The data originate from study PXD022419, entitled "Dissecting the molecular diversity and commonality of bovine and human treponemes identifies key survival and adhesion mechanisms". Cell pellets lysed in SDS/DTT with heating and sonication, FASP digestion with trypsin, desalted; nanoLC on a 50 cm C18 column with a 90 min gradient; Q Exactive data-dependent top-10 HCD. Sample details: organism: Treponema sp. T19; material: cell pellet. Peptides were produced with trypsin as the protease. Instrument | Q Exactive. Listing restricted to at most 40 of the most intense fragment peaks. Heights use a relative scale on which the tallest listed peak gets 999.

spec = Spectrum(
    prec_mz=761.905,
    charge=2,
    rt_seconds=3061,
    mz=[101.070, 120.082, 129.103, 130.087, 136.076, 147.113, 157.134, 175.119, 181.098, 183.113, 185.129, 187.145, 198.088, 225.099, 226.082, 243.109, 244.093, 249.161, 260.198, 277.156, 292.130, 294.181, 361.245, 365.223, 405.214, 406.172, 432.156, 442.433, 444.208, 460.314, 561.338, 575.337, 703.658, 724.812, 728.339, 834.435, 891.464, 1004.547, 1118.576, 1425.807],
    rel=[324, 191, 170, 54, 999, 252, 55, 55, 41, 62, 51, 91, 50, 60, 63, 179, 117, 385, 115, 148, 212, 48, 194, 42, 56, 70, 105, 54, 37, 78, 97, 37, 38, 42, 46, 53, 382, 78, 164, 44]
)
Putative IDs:
#1 IYQNIGMQDVTLK (99%)
Modifications: none
Explained intensity: 76%
Backbone bonds with an ion: 10 of 12
Neutral mass: 1521.795 Da
Stretches of unproven order: I1-Y2, M7-Q8
Fragment ions: imm(Q) at 101.070 | y1-H2O+ at 129.103 | y1-NH3+ at 130.087 | imm(Y) at 136.076 | y1+ at 147.113 | QN internal at 243.109 | QD internal at 244.093 | a2+ at 249.161 | y2+ at 260.198 | b2+ at 277.156 | YQ internal at 292.130 | y3+ at 361.245 | b3+ at 405.214 | YQN internal at 406.172 | GMQD internal at 432.156 | QDVT internal at 444.208 | y4+ at 460.314 | y5+ at 575.337 | y7+ at 834.435 | y8+ at 891.464 | y9+ at 1004.547